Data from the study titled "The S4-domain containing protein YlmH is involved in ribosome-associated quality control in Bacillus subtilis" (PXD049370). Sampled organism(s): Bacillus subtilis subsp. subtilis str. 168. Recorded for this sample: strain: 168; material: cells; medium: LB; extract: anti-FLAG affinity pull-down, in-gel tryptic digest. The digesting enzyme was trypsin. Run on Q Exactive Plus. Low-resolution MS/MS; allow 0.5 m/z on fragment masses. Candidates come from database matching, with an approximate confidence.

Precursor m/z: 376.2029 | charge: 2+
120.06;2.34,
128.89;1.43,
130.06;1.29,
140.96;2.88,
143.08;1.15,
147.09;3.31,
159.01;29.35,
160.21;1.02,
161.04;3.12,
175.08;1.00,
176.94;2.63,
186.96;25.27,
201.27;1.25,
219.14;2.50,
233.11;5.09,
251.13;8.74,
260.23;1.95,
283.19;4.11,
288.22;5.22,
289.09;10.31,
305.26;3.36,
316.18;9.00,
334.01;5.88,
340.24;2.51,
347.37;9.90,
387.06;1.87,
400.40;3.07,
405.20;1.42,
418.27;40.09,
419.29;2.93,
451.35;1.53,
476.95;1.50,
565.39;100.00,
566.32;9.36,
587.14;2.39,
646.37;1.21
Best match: DAFASLK
Confidence: confident
Calculated mass: 750.3912 Da
Precursor mass error: +0.1 ppm
Bond coverage: 5 of 6
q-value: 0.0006
Protein's organism: Bacillus subtilis
Measured neutral mass: 750.391 Da
Matched peaks: 147.09 is y1 | 260.23 is y2 | 347.37 is y3 | 418.27 is y4 | 565.39 is y5 | 283.19 is y5++ | 186.96 is b2 | 334.01 is b3 | 405.20 is b4 | 400.40 is y4-H2O | 316.18 is b3-H2O | 159.01 is a2 | 120.06 is immonium F | 419.29 is y4 13C | 566.32 is y5 13C